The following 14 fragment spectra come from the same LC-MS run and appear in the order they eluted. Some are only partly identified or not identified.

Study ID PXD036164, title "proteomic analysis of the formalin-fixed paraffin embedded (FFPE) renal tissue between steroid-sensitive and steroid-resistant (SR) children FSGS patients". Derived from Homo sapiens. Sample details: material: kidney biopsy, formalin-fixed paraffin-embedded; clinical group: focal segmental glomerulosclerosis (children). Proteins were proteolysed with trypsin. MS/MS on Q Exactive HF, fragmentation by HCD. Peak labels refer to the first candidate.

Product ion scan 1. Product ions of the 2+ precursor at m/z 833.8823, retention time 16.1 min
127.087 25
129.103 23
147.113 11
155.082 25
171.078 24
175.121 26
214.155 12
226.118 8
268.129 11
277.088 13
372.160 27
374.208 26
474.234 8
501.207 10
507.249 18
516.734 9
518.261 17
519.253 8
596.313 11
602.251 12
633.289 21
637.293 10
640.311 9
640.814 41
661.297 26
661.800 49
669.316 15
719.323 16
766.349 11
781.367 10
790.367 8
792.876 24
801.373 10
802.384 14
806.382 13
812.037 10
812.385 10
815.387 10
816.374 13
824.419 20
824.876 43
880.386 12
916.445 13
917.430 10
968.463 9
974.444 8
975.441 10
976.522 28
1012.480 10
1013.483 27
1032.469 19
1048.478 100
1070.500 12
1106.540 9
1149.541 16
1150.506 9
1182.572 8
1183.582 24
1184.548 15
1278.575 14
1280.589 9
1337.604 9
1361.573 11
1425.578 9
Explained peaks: 175.121 [y(1)], 637.293 [y(5)], 766.349 [y(6)], 880.386 [y(7)], 1048.478 [y(9)], 1149.541 [y(10)], 1278.575 [y(11)], 1425.578 [y(12)], 372.160 [b(3)-NH3], 501.207 [b(4)-NH3], 602.251 [b(5)-NH3], 214.155 [a(2)], 824.876 [prec-H2O++]
Interpretation: QLM[Oxidation]ETPANEM[Dioxidation]TPTR (strong, 85%)
PTMs: oxidation on M3 and dioxidation on M10
Monoisotopic mass: 1665.7338 Da
Backbone bonds with an ion: 8 of 13

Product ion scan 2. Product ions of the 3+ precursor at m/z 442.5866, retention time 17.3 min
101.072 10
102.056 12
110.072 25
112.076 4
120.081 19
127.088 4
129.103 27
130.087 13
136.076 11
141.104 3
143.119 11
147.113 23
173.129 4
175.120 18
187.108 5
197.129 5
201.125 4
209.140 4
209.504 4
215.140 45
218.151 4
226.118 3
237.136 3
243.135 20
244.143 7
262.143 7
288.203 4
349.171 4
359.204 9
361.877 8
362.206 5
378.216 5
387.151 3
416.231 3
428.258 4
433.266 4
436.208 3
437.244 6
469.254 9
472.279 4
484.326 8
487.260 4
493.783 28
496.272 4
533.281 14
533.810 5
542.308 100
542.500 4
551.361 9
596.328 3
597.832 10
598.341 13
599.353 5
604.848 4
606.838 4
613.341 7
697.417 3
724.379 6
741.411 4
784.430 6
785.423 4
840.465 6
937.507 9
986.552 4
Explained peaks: 147.113 [y(1)], 262.143 [y(2)], 349.171 [y(3)], 436.208 [y(4)], 986.552 [y(9)], 493.783 [y(9)++], 542.308 [y(10)++], 361.877 [y(10)+++], 606.838 [y(11)++], 243.135 [b(2)], 437.244 [b(4)], 129.103 [y(1)-H2O], 130.087 [y(1)-NH3], 597.832 [y(11)-H2O++], 215.140 [a(2)], 173.129 [int(SL-CO)], 201.125 [int(SL)], 387.151 [int(PSSD)], 551.361 [int(PPK[Dimethyl]SL)], 102.056 [immonium E]
Interpretation: IEPPK[Dimethyl]SLPSSDK (strong, 85%)
PTMs: dimethylation on K5
Monoisotopic mass: 1324.7238 Da
Backbone bonds with an ion: 8 of 11

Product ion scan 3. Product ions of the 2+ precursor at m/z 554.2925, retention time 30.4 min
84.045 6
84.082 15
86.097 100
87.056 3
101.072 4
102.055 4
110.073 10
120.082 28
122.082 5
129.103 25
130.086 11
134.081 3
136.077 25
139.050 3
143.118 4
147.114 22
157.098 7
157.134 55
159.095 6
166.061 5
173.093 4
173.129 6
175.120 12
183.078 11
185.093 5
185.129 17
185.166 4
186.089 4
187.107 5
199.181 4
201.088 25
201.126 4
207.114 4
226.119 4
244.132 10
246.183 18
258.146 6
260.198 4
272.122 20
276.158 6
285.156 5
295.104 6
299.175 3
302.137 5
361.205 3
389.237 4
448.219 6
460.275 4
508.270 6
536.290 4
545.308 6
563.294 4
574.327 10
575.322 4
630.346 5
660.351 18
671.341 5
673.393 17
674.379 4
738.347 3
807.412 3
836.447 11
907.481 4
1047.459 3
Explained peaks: 147.114 [y(1)], 276.158 [y(2)], 389.237 [y(3)], 460.275 [y(4)], 574.327 [y(5)], 673.393 [y(6)], 836.447 [y(7)], 907.481 [y(8)], 201.088 [b(2)], 272.122 [b(3)], 129.103 [y(1)-H2O], 130.086 [y(1)-NH3], 258.146 [y(2)-H2O], 183.078 [b(2)-H2O], 102.055 [a(1)], 173.093 [a(2)], 244.132 [a(3)], 157.134 [int(AI-CO)], 185.129 [int(AI)], 186.089 [int(NA)], 285.156 [int(VNA)], 448.219 [int(AYVN)], 84.045 [immonium E-H2O], 84.082 [immonium K-NH3], 86.097 [immonium L/I], 87.056 [immonium N], 136.077 [immonium Y]
Interpretation: [Formyl]-TAAYVNAIEK (strong, 85%)
PTMs: formylation on the N-terminus
Monoisotopic mass: 1106.5608 Da
Backbone bonds with an ion: 8 of 9

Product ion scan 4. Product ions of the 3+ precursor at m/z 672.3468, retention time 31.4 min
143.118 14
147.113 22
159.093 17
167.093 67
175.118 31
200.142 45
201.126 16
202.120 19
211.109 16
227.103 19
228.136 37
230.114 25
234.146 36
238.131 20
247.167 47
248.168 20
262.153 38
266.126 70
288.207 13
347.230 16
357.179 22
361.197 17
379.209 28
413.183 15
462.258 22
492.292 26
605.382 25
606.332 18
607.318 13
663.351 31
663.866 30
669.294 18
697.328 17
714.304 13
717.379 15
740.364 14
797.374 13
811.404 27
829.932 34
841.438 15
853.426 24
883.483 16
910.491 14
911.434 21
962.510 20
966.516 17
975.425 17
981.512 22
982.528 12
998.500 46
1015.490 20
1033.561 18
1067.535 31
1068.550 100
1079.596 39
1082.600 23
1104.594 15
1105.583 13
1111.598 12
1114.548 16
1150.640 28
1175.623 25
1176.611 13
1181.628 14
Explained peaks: 147.113 [y(1)], 962.510 [y(8)], 1033.561 [y(9)], 1104.594 [y(10)], 1175.623 [y(11)], 829.932 [y(15)++], 228.136 [b(2)], 357.179 [b(3)], 911.434 [b(8)], 211.109 [b(2)-NH3], 811.404 [b(15)-H2O++], 200.142 [a(2)], 230.114 [int(AAS)], 413.183 [int(PEW)], 159.093 [immonium W]
Interpretation: NLEPEWAAAASEVK[Methyl]EQTK (very weak, 20%); NLEPEWAAAASE[Methyl]VKEQTK (very weak, 10%); NLEPEWAAAASEVKE[Methyl]QTK (very weak, 5%)

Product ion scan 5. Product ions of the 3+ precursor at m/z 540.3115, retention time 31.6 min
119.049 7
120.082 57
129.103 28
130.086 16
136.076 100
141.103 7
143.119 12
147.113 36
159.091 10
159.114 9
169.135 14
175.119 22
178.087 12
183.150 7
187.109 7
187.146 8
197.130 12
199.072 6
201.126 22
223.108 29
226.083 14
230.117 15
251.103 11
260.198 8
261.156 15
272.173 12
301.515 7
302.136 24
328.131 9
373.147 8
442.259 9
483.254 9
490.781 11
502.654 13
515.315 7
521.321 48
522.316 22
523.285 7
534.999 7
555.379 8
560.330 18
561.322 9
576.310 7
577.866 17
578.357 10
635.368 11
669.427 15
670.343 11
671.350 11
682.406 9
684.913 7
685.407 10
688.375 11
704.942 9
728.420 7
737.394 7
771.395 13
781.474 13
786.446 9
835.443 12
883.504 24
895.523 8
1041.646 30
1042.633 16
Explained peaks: 147.113 [y(1)], 261.156 [y(2)], 560.330 [y(5)], 1041.646 [y(9)], 521.321 [y(9)++], 577.866 [y(10)++], 635.368 [y(11)++], 684.913 [y(12)++], 728.420 [y(13)++], 251.103 [b(2)], 129.103 [y(1)-H2O], 130.086 [y(1)-NH3], 442.259 [y(4)-NH3], 223.108 [a(2)], 302.136 [int(SVD)], 136.076 [immonium Y]
Interpretation: YSVDIPLDK[Dimethyl]TVVNK (moderate, 80%)

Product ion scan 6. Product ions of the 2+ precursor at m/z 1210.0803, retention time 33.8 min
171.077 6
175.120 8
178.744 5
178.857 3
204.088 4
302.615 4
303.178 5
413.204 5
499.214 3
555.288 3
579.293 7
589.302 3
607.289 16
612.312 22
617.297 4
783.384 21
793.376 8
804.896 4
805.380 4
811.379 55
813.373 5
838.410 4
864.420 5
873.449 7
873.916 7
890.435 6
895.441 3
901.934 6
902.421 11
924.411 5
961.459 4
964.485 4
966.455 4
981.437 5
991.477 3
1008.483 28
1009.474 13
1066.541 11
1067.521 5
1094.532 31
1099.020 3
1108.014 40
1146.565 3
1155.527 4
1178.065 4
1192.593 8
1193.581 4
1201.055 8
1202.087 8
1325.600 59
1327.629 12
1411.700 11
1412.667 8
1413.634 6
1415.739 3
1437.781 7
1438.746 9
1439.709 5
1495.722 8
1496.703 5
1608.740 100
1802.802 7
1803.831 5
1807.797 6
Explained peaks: 175.120 [y(1)], 555.288 [y(5)], 612.312 [y(6)], 838.410 [y(8)], 895.441 [y(9)], 1008.483 [y(10)], 1155.527 [y(11)], 1325.600 [y(13)], 1495.722 [y(15)], 1608.740 [y(16)], 804.896 [y(16)++], 901.934 [y(18)++], 966.455 [y(19)++], 1108.014 [y(22)++], 617.297 [b(6)], 811.379 [b(8)], 924.411 [b(9)], 981.437 [b(10)], 1094.532 [b(11)], 1807.797 [b(18)], 864.420 [y(17)-H2O++], 1099.020 [y(22)-H2O++], 793.376 [b(8)-H2O], 589.302 [a(6)], 783.384 [a(8)], 1066.541 [a(11)], 1201.055 [prec-H2O++], 171.077 [int(P[Oxidation]G)], 413.204 [int(P[Oxidation]GLE)], 607.289 [int(P[Oxidation]GLEGH)]
Interpretation: GFP[Oxidation]GLEGHP[Oxidation]GLP[Oxidation]GFP[Oxidation]GPEGP[Oxidation]P[Oxidation]GPR (very weak, 35%); GFP[Oxidation]GLEGHP[Oxidation]GLP[Oxidation]GFP[Oxidation]GPEGPP[Oxidation]GP[Oxidation]R (very weak, 35%)

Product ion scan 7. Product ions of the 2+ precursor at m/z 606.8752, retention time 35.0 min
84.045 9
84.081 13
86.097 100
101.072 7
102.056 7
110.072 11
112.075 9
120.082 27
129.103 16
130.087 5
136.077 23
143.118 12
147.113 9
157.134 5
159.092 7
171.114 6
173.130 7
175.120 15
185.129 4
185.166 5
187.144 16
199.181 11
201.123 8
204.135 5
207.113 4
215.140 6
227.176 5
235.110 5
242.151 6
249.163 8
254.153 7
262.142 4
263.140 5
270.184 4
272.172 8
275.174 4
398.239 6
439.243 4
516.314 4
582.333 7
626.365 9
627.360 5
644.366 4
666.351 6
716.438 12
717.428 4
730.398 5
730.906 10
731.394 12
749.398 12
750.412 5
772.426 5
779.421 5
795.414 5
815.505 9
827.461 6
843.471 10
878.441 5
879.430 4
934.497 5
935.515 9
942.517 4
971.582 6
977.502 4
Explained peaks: 147.113 [y(1)], 204.135 [y(2)], 275.174 [y(3)], 516.314 [y(6)], 716.438 [y(8)], 815.505 [y(9)], 971.582 [y(10)], 242.151 [b(3)], 398.239 [b(4)], 129.103 [y(1)-H2O], 130.087 [y(1)-NH3], 101.072 [a(2)], 84.081 [immonium K-NH3], 86.097 [immonium L/I]
Interpretation: AGIK[Formyl]VTVAGLAGK (moderate, 75%)

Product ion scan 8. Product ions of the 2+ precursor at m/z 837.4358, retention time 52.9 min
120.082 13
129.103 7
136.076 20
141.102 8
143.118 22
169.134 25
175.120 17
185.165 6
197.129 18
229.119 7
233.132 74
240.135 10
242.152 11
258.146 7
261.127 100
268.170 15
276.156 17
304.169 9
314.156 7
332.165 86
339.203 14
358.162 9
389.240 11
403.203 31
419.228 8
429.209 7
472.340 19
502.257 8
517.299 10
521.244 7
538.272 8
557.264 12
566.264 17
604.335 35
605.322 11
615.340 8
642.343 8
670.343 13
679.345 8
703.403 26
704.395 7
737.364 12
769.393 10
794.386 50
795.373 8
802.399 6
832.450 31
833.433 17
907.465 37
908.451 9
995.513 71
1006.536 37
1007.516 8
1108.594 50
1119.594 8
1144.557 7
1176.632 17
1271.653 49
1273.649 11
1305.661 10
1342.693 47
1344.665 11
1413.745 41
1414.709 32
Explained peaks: 276.156 [y(2)], 389.240 [y(3)], 517.299 [y(4)], 604.335 [y(5)], 703.403 [y(6)], 832.450 [y(7)], 995.513 [y(8)], 1108.594 [y(9)], 1271.653 [y(10)], 1342.693 [y(11)], 1413.745 [y(12)], 261.127 [b(2)], 332.165 [b(3)], 403.203 [b(4)], 566.264 [b(5)], 679.345 [b(6)], 258.146 [y(2)-H2O], 197.129 [b(2)-CH4SO], 314.156 [b(3)-H2O], 339.203 [b(4)-CH4SO], 907.465 [b(8)-CH4SO], 233.132 [a(2)], 304.169 [a(3)], 538.272 [a(5)], 229.119 [int(EV)], 242.152 [int(QL)], 419.228 [int(LAAY)], 136.076 [immonium Y]
Interpretation: M[Oxidation]LAAYLYEVSQLK[Methyl]D (moderate, 70%); M[Oxidation]LAAYLYEVSQLKD[Methyl] (very weak, 20%)

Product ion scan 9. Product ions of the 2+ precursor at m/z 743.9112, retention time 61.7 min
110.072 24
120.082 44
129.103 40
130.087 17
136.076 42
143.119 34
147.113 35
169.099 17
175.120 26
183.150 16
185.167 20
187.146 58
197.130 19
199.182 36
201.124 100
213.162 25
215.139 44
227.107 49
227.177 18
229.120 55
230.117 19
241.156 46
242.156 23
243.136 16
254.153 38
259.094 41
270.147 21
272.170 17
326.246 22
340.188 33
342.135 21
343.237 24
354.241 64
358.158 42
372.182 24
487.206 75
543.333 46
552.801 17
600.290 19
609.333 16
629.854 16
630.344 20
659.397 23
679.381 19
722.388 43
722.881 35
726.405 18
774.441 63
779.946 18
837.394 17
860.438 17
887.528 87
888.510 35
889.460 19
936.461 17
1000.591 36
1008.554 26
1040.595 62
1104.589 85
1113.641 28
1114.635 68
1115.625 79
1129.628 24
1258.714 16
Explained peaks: 147.113 [y(1)], 659.397 [y(6)], 774.441 [y(7)], 887.528 [y(8)], 1000.591 [y(9)], 1129.628 [y(10)], 1258.714 [y(11)], 629.854 [y(11)++], 229.120 [b(2)], 358.158 [b(3)], 487.206 [b(4)], 600.290 [b(5)], 129.103 [y(1)-H2O], 130.087 [y(1)-NH3], 201.124 [a(2)]
Interpretation: DIEEIIDELK[Methyl]AGK (weak, 50%); DIEEIIDE[Methyl]LKAGK (very weak, 20%); DIEEIID[Methyl]ELKAGK (very weak, 15%)

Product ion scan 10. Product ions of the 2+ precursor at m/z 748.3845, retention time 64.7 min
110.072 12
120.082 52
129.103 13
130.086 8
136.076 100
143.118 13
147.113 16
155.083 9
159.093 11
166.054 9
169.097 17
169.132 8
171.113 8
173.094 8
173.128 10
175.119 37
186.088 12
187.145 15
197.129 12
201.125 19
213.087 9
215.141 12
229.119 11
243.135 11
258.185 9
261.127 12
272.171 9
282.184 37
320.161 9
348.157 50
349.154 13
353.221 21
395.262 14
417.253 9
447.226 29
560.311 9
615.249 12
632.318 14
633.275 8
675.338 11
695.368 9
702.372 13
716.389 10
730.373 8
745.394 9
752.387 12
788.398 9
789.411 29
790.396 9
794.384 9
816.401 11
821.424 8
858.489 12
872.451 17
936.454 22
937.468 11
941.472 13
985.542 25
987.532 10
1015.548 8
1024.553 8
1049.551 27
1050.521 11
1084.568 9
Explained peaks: 175.119 [y(1)], 417.253 [y(3)], 702.372 [y(6)], 789.411 [y(7)], 936.454 [y(8)], 348.157 [b(3)], 447.226 [b(4)], 560.311 [b(5)], 794.384 [b(7)], 872.451 [y(8)-CH4SO], 985.542 [y(9)-CH4SO], 320.161 [a(3)], 136.076 [immonium Y]
Interpretation: [Formyl]-GVYVLM[Oxidation]SGLDLER (strong, 85%)
PTMs: formylation on the N-terminus and oxidation on M6
Monoisotopic mass: 1494.7388 Da
Backbone bonds with an ion: 7 of 12

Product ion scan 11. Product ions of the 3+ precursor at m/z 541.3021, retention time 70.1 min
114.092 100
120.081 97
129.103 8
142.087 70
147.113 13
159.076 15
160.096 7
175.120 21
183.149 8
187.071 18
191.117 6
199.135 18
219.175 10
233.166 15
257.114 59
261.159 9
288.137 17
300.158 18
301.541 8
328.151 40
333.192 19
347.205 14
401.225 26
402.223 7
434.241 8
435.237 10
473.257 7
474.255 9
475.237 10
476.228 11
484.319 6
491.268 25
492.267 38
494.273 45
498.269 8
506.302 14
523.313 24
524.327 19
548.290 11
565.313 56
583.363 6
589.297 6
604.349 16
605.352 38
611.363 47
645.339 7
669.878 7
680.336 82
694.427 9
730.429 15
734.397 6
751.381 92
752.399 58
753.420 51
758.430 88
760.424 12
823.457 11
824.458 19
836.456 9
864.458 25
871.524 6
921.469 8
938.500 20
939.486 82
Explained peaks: 175.120 [y(1)], 347.205 [y(3)], 494.273 [y(4)], 565.313 [y(5)], 680.336 [y(6)], 751.381 [y(7)], 864.458 [y(8)], 288.137 [b(2)], 401.225 [b(3)], 498.269 [b(4)], 611.363 [b(5)], 758.430 [b(6)], 871.524 [b(7)], 548.290 [y(5)-NH3], 583.363 [a(5)], 300.158 [int(IAD)], 120.081 [immonium F]
Interpretation: [Formyl]-MKLPIFIADAFTAR (moderate, 80%); MK[Formyl]LPIFIADAFTAR (very weak, 10%)

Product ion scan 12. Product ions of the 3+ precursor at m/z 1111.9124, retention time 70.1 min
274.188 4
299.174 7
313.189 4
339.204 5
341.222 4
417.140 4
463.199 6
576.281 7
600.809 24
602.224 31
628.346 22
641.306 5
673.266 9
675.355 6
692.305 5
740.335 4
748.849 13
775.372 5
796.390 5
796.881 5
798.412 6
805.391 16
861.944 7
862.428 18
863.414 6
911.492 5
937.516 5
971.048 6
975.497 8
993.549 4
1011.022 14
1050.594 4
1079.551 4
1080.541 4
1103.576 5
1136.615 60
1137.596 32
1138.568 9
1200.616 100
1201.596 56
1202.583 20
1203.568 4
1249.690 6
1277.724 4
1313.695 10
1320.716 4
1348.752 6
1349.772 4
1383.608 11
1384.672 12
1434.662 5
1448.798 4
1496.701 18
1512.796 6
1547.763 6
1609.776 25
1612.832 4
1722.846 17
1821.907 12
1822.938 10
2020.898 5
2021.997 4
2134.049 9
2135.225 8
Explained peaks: 274.188 [y(2)], 628.346 [y(5)], 775.372 [y(6)], 975.497 [y(8)], 1200.616 [y(10)], 600.809 [y(10)++], 1313.695 [y(11)], 1512.796 [y(13)], 602.224 [b(6)], 673.266 [b(7)], 1383.608 [b(14)], 692.305 [b(14)++], 1496.701 [b(15)], 748.849 [b(15)++], 1609.776 [b(16)], 805.391 [b(16)++], 1722.846 [b(17)], 861.944 [b(17)++], 1821.907 [b(18)], 1011.022 [b(20)++], 798.412 [y(7)-CH4SO], 1136.615 [y(10)-CH4SO], 1249.690 [y(11)-CH4SO], 1448.798 [y(13)-CH4SO], 740.335 [b(15)-NH3++], 796.390 [b(16)-H2O++], 796.881 [b(16)-NH3++], 299.174 [int(VQA)], 313.189 [int(QAL)], 339.204 [int(LPQ)], 341.222 [int(LVQ)]
Interpretation: C[Pyro-carbamidomethyl]TATNAAGTTQSHVLLLVQALPQISM[Oxidation]PQEVR (very weak, 35%)

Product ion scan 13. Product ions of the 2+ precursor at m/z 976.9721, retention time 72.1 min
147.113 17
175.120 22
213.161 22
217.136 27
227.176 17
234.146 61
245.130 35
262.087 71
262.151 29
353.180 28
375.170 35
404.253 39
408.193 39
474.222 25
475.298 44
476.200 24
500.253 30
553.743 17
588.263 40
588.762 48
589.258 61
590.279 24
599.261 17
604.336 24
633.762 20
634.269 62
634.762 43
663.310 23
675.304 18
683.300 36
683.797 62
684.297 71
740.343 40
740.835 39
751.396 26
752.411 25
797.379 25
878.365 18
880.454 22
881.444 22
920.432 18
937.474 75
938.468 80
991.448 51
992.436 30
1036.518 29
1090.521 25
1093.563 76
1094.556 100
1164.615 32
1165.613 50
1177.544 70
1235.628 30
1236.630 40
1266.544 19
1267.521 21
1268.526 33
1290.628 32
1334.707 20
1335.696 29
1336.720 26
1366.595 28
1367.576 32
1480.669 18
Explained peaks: 175.120 [y(1)], 262.151 [y(2)], 878.365 [y(7)], 991.448 [y(8)], 1090.521 [y(9)], 1177.544 [y(10)], 1290.628 [y(11)], 353.180 [b(3)], 500.253 [b(4)], 663.310 [b(5)], 245.130 [y(2)-NH3]
Interpretation: [Formyl]-NIPFYISVLEENEDSR (weak, 40%)

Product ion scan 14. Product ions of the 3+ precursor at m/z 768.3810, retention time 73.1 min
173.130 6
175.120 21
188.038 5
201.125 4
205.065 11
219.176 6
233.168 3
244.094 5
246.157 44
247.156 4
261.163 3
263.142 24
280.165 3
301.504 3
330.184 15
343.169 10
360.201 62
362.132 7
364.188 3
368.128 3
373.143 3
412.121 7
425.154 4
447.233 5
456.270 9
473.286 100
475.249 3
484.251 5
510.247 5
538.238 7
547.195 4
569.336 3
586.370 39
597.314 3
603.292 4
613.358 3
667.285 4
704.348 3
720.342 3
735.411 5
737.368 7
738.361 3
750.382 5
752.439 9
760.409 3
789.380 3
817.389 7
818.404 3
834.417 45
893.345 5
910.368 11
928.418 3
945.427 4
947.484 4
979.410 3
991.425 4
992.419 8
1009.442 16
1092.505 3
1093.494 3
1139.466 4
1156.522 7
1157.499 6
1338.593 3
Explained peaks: 175.120 [y(1)], 246.157 [y(2)], 360.201 [y(3)], 473.286 [y(4)], 586.370 [y(5)], 737.368 [y(6)], 834.417 [y(7)], 205.065 [b(2)], 368.128 [b(3)], 425.154 [b(4)], 538.238 [b(5)], 667.285 [b(6)], 910.368 [b(8)], 1009.442 [b(9)], 343.169 [y(3)-NH3], 569.336 [y(5)-NH3], 720.342 [y(6)-NH3], 817.389 [y(7)-NH3], 893.345 [b(8)-NH3], 991.425 [b(9)-H2O], 992.419 [b(9)-NH3], 1092.505 [b(10)-CH4SO], 1139.466 [b(10)-NH3], 1338.593 [b(12)-H2O], 173.130 [int(LS-CO)], 201.125 [int(LS)], 233.168 [int(FL-CO)], 244.094 [int(EN)], 261.163 [int(FL)]
Interpretation: GM[Oxidation]YGIENEVFLSLPC[Trioxidation]ILNAR (strong, 90%)
PTMs: oxidation on M2 and trioxidation on C15
Monoisotopic mass: 2302.0974 Da
Backbone bonds with an ion: 14 of 19